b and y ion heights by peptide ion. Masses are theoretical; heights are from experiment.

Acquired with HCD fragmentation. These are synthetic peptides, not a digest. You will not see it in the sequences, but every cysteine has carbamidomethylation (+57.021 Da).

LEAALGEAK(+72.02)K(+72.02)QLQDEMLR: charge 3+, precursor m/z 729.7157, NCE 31
(175.119 608) = y1
(243.134 754) = b2
(288.203 314) = y2
(314.171 929) = b3
(385.208 495) = b4
(396.189 64) = y6(2+)
(419.243 194) = y3
(548.286 460) = y4
(555.314 43) = b6
(616.819 143) = y9(2+)
(642.346 34) = b11(2+)
(663.313 845) = y5
(684.356 227) = b7
(698.888 44) = b12(2+)
(716.877 52) = y10(2+)
(752.395 39) = y11(2+)
(755.393 18) = b8
(791.372 819) = y6
(816.917 18) = y12(2+)
(845.427 23) = y13(2+)
(884.952 36) = b15(2+)
(904.456 999) = y7
(937.488 28) = y15(2+)
(955.509 178) = b9
(1032.514 792) = y8
(1155.626 77) = b10
(1232.630 147) = y9
(1283.684 84) = b11
(1432.746 56) = y10
(1503.784 47) = y11

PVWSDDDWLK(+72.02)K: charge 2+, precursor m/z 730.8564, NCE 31
(147.113 283) = y1
(197.128 999) = b2
(347.229 541) = y2
(383.208 219) = b3
(460.313 132) = y3
(470.240 68) = b4
(646.392 282) = y4
(700.294 22) = b6
(761.419 146) = y5
(815.321 97) = b7
(876.446 167) = y6
(991.473 113) = y7
(1001.400 41) = b8
(1078.505 559) = y8
(1114.484 11) = b9
(1264.584 846) = y9
(1363.653 123) = y10

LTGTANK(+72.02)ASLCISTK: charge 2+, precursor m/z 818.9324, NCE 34
(147.113 477) = y1
(215.139 374) = b2
(248.160 207) = y2
(272.160 163) = b3
(335.193 999) = y3
(373.208 94) = b4
(444.245 59) = b5
(448.277 349) = y4
(558.288 92) = b6
(758.404 103) = b7
(1193.620 485) = y10
(1422.726 200) = y13

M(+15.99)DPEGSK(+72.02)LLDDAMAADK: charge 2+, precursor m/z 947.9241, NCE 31
(147.113 931) = y1
(262.140 449) = y2
(263.070 652) = b2
(333.177 611) = y3
(360.122 166) = b3
(404.214 580) = y4
(489.165 246) = b4
(535.254 345) = y5
(546.186 122) = b5
(587.768 37) = b10(2+)
(606.292 305) = y6
(633.218 89) = b6
(680.800 79) = b12(2+)
(721.319 386) = y7
(816.893 999) = y15(2+)
(833.335 302) = b7
(836.345 545) = y8
(874.406 17) = y16(2+)
(946.419 145) = b8
(1059.503 34) = b9
(1062.514 788) = y10
(1174.530 45) = b10
(1262.630 90) = y11
(1349.662 198) = y12
(1406.683 508) = y13
(1535.726 65) = y14
(1632.779 206) = y15

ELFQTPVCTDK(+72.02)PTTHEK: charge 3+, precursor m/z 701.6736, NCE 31
(147.113 578) = y1
(207.111 32) = y3(2+)
(243.134 598) = b2
(257.635 24) = y4(2+)
(356.685 239) = y6(2+)
(413.214 270) = y3
(456.743 69) = y7(2+)
(514.256 118) = y8(2+)
(514.262 118) = y4
(518.261 63) = b4
(615.310 139) = y5
(619.309 160) = b5
(712.362 999) = y6
(744.856 29) = b12(2+)
(912.479 209) = y7
(978.954 18) = b16(2+)
(1027.505 215) = y8
(1128.553 266) = y9

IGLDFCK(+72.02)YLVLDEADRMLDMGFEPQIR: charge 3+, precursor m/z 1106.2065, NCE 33
(175.119 48) = y1
(288.203 8) = y2
(513.314 103) = y4
(642.357 20) = y5
(668.823 21) = y11(2+)
(697.873 47) = b11(2+)
(789.425 15) = y6
(846.447 51) = y7
(977.487 125) = y8
(1092.514 71) = y9
(1205.598 8) = y10
(1336.639 999) = y11

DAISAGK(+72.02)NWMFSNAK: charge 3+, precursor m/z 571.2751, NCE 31
(147.113 650) = y1
(187.071 706) = b2
(218.150 499) = y2
(300.155 139) = b3
(332.193 207) = y3
(358.185 105) = b7(2+)
(387.187 130) = b4
(419.225 586) = y4
(458.225 136) = b5
(508.246 82) = b9(2+)
(566.293 999) = y5
(663.319 215) = y11(2+)
(697.334 703) = y6
(715.362 60) = b7
(763.377 70) = y13(2+)
(829.405 12) = b8
(883.413 324) = y7
(997.456 267) = y8
(1015.484 13) = b9
(1254.594 38) = y10
(1325.631 40) = y11

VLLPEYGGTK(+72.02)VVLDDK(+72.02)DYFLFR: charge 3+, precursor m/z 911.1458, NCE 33
(175.119 360) = y1
(213.160 999) = b2
(322.187 346) = y2
(326.244 181) = b3
(435.271 308) = y3
(530.777 19) = y7(2+)
(552.339 20) = b5
(582.340 334) = y4
(715.403 71) = b6
(745.403 584) = y5
(772.424 30) = b7
(829.445 36) = b8
(860.430 480) = y6
(930.493 77) = b9
(1060.546 428) = y7
(1130.609 128) = b10
(1175.573 446) = y8
(1203.597 29) = y19(2+)
(1229.678 154) = b11
(1290.600 937) = y9
(1328.746 42) = b12
(1403.684 741) = y10
(1502.753 412) = y11
(1601.821 128) = y12
(1801.937 22) = y13

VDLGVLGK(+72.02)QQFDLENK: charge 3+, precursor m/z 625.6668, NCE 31
(131.081 58) = y2(2+)
(147.113 468) = y1
(215.103 999) = b2
(261.156 916) = y2
(328.187 256) = b3
(383.193 63) = y6(2+)
(385.208 990) = b4
(390.198 477) = y3
(427.753 19) = b8(2+)
(484.277 568) = b5
(503.282 749) = y4
(511.251 110) = y8(2+)
(597.361 248) = b6
(611.309 125) = y9(2+)
(618.309 646) = y5
(639.820 74) = y10(2+)
(654.382 143) = b7
(696.362 384) = y11(2+)
(743.401 6) = b13(2+)
(745.896 19) = y12(2+)
(765.378 850) = y6
(854.498 174) = b8
(888.462 13) = y15(2+)
(893.436 700) = y7
(982.557 4) = b9
(1021.495 599) = y8
(1110.615 13) = b10
(1221.611 77) = y9
(1278.632 264) = y10
(1372.711 25) = b12
(1391.717 114) = y11

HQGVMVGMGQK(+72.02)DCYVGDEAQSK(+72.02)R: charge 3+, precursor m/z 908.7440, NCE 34
(175.119 165) = y1
(266.125 144) = b2
(422.215 79) = b4
(462.267 73) = y3
(590.326 71) = y4
(661.363 161) = y5
(790.405 280) = y6
(905.432 149) = y7
(962.454 999) = y8
(1061.522 446) = y9
(1224.585 134) = y10

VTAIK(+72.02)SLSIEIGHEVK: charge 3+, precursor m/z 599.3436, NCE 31
(147.113 692) = y1
(201.123 999) = b2
(246.181 216) = y2
(256.645 32) = y4(2+)
(272.160 350) = b3
(285.156 160) = y5(2+)
(293.184 33) = b5(2+)
(375.224 161) = y3
(385.245 450) = b4
(393.242 42) = b7(2+)
(406.219 159) = y7(2+)
(436.758 15) = b8(2+)
(493.300 11) = b9(2+)
(506.277 118) = y9(2+)
(512.283 199) = y4
(562.819 40) = y10(2+)
(569.304 649) = y5
(606.335 110) = y11(2+)
(614.363 50) = b11(2+)
(672.393 32) = b6
(682.388 527) = y6
(706.393 504) = y12(2+)
(711.404 53) = b13(2+)
(762.935 129) = y13(2+)
(798.454 101) = y14(2+)
(811.431 330) = y7
(848.978 57) = y15(2+)
(872.509 59) = b8
(924.515 207) = y8
(1011.547 730) = y9
(1114.635 59) = b10
(1124.631 289) = y10
(1211.663 414) = y11
(1411.779 191) = y12
(1421.800 23) = b13

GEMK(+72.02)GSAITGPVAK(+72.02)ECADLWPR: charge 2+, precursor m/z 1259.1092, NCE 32
(175.119 334) = y1
(187.071 88) = b2
(272.172 999) = y2
(318.112 148) = b3
(458.251 616) = y3
(518.228 197) = b4
(571.335 470) = y4
(575.249 279) = b5
(600.800 27) = b12(2+)
(662.281 218) = b6
(686.362 118) = y5
(733.319 375) = b7
(736.377 67) = b14(2+)
(757.399 223) = y6
(846.403 389) = b8
(917.430 76) = y7
(947.450 116) = b9
(973.945 27) = b18(2+)
(1004.472 257) = b10
(1101.525 22) = b11
(1200.593 89) = b12
(1570.768 417) = y13